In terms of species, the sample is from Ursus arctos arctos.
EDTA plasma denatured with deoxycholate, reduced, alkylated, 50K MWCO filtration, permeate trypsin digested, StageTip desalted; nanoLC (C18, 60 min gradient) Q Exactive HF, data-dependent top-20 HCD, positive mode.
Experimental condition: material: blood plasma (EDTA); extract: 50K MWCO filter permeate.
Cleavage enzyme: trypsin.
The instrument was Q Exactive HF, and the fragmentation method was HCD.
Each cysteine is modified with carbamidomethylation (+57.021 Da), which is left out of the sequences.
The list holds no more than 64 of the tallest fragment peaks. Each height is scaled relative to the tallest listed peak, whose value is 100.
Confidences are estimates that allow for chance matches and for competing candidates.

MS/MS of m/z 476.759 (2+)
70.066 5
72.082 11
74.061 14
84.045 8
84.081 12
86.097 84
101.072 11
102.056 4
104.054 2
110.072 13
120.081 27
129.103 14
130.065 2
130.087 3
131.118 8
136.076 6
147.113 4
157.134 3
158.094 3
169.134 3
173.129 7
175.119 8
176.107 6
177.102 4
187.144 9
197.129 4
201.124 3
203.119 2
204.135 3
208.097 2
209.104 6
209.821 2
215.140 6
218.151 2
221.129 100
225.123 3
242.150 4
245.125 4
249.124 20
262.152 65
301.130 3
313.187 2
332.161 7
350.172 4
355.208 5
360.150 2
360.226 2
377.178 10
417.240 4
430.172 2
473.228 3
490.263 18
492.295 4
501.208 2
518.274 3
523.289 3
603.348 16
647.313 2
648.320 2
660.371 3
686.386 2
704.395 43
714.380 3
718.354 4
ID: TFTLLDSR 99%
Chemical formula: C42H69N11O14 | Calculated mass: 951.5025 Da | Explained intensity: 70% | Bond coverage: 6 of 7 | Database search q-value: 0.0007 | Source protein: Peptidoglycan recognition protein 2 (PGLYRP2, A0A452T238) | Position in protein: 242-249 | Measured neutral mass: 951.503 Da | Order not fixed by the main ion series: T1-F2
Annotated peaks:
70.066 5 ?
72.082 11 ?
74.061 14 a1
84.045 8 ?
84.081 12 ?
86.097 84 immonium L/I
101.072 11 ?
102.056 4 ?
104.054 2 ?
110.072 13 ?
120.081 27 immonium F
129.103 14 ?
130.065 2 ?
130.087 3 ?
131.118 8 ?
136.076 6 ?
147.113 4 ?
157.134 3 ?
158.094 3 y1-NH3
169.134 3 ?
173.129 7 ?
175.119 8 y1
176.107 6 ?
177.102 4 ?
187.144 9 internal TL-CO
197.129 4 internal TL-H2O
201.124 3 ?
203.119 2 ?
204.135 3 ?
208.097 2 ?
209.104 6 ?
209.821 2 ?
215.140 6 internal TL
218.151 2 ?
221.129 100 a2
225.123 3 ?
242.150 4 ?
245.125 4 y2-NH3
249.124 20 b2
262.152 65 y2
301.130 3 ?
313.187 2 ?
332.161 7 b3-H2O
350.172 4 b3
355.208 5 ?
360.150 2 y3-NH3
360.226 2 ?
377.178 10 y3
417.240 4 ?
430.172 2 ?
473.228 3 ?
490.263 18 y4
492.295 4 ?
501.208 2 ?
518.274 3 ?
523.289 3 ?
603.348 16 y5
647.313 2 ?
648.320 2 ?
660.371 3 ?
686.386 2 y6-H2O
704.395 43 y6
714.380 3 ?
718.354 4 ?
Probable second peptide in the scan: LQALKEDGGASLAEYHAK, 4+, precursor 476.00. Ions: y1 = 147.113 | y2 = 218.151 | b2 = 242.150 | b3 = 313.187 | y3 = 355.208 | y4 = 518.274 | y5 = 647.313 | y6 = 718.354